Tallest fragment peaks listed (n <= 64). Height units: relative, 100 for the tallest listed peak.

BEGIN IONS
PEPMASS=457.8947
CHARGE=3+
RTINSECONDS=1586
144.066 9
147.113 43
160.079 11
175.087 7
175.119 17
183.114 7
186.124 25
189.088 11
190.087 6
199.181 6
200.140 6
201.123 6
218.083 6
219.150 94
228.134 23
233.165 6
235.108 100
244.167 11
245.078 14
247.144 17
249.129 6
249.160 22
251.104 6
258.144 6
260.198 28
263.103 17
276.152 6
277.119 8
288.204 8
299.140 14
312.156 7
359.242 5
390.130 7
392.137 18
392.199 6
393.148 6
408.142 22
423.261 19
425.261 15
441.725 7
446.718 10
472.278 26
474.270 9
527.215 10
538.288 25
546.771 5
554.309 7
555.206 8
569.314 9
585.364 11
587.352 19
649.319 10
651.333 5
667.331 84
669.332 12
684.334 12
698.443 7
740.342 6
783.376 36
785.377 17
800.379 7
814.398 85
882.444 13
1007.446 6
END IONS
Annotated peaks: 175.119 y1 +R; 288.204 y2 +I; 425.261 y3 +H; 554.309 y4 +E; 783.376 y6 +DN; 882.444 y7 +V; 441.725 y7++; 263.103 b2 +DF; 546.771 y9-NH3++; 235.108 a2; 474.270 internal FLNV
Sequence: DFLNVDNEHIR (near certain, 98%)
Mods: none
Formula: C59H90N18O20
Error: +3.2 ppm
Explained intensity: 21%
Bonds covered: 7 of 10
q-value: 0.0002
Residues whose order the peaks leave open: D1-F2, L3-N4, D6-N7
Probably co-isolated: VFEDYLK, 2+, precursor 457.24. Ions: 147.113 y1; 247.144 b2; 260.198 y2; 423.261 y3; 538.288 y4; 667.331 y5; 814.398 y6

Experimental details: Conditions of this sample: organism: Plasmodium falciparum; strain: NF54; extract: streptavidin pull-down of biotinylated proteins; method: nanoLC-MS/MS Orbitrap Exploris 480 DDA positive mode. Cleaved with trypsin. Spectra were acquired by HCD fragmentation.